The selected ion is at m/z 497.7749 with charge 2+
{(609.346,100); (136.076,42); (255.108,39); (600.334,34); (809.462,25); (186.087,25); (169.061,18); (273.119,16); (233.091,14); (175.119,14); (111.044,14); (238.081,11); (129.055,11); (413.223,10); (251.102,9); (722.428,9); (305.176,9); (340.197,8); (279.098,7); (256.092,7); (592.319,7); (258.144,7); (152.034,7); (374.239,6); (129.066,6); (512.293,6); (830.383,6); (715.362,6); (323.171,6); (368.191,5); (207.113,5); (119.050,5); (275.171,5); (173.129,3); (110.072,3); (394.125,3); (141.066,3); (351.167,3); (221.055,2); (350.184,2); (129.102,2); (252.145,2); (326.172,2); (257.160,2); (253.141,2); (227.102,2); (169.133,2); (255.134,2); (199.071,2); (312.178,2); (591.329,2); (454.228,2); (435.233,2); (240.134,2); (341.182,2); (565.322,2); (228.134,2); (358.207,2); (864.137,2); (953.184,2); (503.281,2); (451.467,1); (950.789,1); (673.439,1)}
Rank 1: GQSLPVTHR [99%]
Modifications: none
Molecular formula: C42H71N15O13
Error: -0.3 ppm
Share of listed intensity explained: 53%
Bonds covered: 7 of 8
Source protein: Pregnancy-specific beta-1-glycoprotein 9 (PSG9, Q00887)
Organism: Homo sapiens
Precursor neutral mass: 993.535 Da
Fragment matches: y5 at 609.346, b3-H2O at 255.108, y7 at 809.462, b2 at 186.087, b2-NH3 at 169.061, b3 at 273.119, y1 at 175.119, y3 at 413.223, y6 at 722.428, y5++ at 305.176, b3-NH3 at 256.092, y5-NH3 at 592.319, y4 at 512.293, b4-H2O at 368.191, immonium H at 110.072, y2 at 312.178, y5-H2O at 591.329, PVTH internal at 435.233

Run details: Organism(s): Homo sapiens. MS2 fragmentation method: HCD.